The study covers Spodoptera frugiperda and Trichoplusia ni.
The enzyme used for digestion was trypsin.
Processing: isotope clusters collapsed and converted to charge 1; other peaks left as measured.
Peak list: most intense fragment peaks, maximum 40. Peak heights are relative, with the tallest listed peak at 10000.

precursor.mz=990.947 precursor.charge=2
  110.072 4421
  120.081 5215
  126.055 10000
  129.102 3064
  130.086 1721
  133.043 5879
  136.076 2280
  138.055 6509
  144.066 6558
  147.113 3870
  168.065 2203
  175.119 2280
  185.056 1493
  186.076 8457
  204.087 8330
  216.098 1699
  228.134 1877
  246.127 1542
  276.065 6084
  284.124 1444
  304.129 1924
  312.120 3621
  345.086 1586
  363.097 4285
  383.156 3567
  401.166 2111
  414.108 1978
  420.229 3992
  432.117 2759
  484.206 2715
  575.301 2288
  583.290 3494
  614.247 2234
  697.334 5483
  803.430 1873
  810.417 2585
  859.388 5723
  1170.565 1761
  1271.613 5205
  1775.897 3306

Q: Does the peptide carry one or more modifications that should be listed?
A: Yes, the following: carbamidomethylation on C1, carbamidomethylation on C9 and carbamidomethylation on C14.

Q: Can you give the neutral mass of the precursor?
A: 1979.879 Da, where the mass equals 2 times (m/z − 1.00728).

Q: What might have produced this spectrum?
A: {"C[Carbamidomethyl]DSSFITSC[Carbamidomethyl]LINYC[Carbamidomethyl]IK": 0.99}

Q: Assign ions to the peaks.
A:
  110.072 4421 none
  120.081 5215 Imm-F
  126.055 10000 none
  129.102 3064 y1-H2O
  130.086 1721 y1-NH3
  133.043 5879 a1
  136.076 2280 Imm-Y
  138.055 6509 none
  144.066 6558 none
  147.113 3870 y1
  168.065 2203 none
  175.119 2280 none
  185.056 1493 none
  186.076 8457 none
  204.087 8330 none
  216.098 1699 none
  228.134 1877 none
  246.127 1542 none
  276.065 6084 b2
  284.124 1444 none
  304.129 1924 none
  312.120 3621 none
  345.086 1586 b3-H2O
  363.097 4285 b3
  383.156 3567 none
  401.166 2111 none
  414.108 1978 none
  420.229 3992 y3
  432.117 2759 b4-H2O
  484.206 2715 none
  575.301 2288 none
  583.290 3494 y4
  614.247 2234 none
  697.334 5483 y5
  803.430 1873 none
  810.417 2585 y6
  859.388 5723 none
  1170.565 1761 y9
  1271.613 5205 y10
  1775.897 3306 none

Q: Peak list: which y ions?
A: y1, y3, y4, y5, y6, y9 and y10.

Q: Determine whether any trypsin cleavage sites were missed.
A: None present.